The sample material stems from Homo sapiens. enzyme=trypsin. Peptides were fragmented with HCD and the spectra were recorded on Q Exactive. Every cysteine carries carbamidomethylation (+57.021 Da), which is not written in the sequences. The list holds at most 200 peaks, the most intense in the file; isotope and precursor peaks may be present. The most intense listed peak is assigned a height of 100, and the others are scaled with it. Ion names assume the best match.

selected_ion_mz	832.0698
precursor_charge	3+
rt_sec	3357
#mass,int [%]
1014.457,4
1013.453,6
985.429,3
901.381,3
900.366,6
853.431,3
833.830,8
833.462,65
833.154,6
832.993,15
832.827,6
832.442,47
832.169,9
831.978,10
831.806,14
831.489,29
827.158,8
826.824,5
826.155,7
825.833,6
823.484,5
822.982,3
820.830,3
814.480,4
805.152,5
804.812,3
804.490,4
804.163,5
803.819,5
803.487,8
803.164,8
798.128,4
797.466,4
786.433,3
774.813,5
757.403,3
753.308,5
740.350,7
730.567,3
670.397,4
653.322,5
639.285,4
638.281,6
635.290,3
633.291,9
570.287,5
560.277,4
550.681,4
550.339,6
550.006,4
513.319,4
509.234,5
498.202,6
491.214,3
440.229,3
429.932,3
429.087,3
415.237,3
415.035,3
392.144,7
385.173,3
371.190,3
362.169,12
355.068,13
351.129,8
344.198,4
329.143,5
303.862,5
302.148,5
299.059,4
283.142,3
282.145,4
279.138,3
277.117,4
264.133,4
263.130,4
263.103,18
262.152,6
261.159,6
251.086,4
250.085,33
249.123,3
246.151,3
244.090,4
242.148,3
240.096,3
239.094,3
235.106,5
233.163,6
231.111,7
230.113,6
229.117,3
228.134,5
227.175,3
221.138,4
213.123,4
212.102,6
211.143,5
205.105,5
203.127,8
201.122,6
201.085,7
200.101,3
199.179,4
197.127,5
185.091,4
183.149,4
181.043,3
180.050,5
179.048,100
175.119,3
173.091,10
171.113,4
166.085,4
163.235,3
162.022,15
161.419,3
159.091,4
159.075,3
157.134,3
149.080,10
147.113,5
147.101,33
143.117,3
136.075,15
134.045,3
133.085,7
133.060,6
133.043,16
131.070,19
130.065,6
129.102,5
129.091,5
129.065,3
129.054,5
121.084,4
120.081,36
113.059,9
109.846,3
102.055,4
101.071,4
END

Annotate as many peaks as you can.
179.048 y1+ | 250.085 y2+ | 351.129 y3+ | 498.202 y4+ | 263.103 b2+ | 362.169 b3+ | 509.234 b4+ | 638.281 b5+ | 753.308 b6+ | 900.366 b7+ | 1013.453 b8+ | 235.106 a2+ | 371.190 int(PTTA) | 392.144 int(FED) | 491.214 int(DVFE) | 570.287 int(PTTAAQ) | 101.071 imm. Q | 102.055 imm. E | 120.081 imm. F | 133.043 imm. C(cam) | 121.084 imm. F isotope | 134.045 imm. C(cam) isotope | 180.050 y1+ isotope | 251.086 y2+ isotope | 639.285 b5+ isotope | 1014.457 b8+ isotope

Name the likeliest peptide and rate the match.
* FDVFEDFISPTTAAQTLLFTAC - near certain, 99%